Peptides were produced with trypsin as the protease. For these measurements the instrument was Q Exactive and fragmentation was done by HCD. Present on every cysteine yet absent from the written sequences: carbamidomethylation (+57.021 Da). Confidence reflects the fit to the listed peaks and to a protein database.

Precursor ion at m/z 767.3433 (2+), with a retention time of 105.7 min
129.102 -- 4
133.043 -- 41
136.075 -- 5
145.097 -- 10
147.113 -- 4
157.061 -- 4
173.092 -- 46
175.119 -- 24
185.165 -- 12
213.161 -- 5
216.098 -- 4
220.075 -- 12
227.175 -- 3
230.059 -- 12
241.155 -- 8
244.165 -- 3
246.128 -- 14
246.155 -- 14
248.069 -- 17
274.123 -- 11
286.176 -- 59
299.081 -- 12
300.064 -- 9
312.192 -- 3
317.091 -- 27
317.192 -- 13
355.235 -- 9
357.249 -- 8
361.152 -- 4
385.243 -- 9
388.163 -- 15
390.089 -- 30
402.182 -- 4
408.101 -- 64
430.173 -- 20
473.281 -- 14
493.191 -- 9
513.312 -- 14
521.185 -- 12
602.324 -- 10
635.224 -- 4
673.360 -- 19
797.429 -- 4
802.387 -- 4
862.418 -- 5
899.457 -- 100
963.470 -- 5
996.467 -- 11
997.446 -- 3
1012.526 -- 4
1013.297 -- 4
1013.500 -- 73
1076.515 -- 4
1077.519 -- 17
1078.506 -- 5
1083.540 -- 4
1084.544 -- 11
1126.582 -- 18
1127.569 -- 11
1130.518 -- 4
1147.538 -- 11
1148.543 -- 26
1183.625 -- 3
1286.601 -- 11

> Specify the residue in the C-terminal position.
Arginine, i.e. R.

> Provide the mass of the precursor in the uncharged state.
Neutral mass = 2 × (m/z − 1.00728) = 1532.672 Da.

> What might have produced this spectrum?
CSCINPEAENIAR 0.99

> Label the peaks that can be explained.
{"175.119": "y1", "246.155": "y2", "473.281": "y4", "602.324": "y5", "673.360": "y6", "899.457": "y8", "1013.500": "y9", "1126.582": "y10", "1286.601": "y11", "248.069": "b2", "408.101": "b3", "521.185": "b4", "635.224": "b5", "996.467": "y9-NH3", "230.059": "b2-H2O", "390.089": "b3-H2O", "133.043": "a1", "220.075": "a2", "493.191": "a4", "246.128": "int CI-CO", "274.123": "int CI", "361.152": "int SCI", "388.163": "int CIN"}

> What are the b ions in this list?
b2, b3, b4 and b5.

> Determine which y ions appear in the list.
y1, y2, y4, y5, y6, y8, y9, y10 and y11.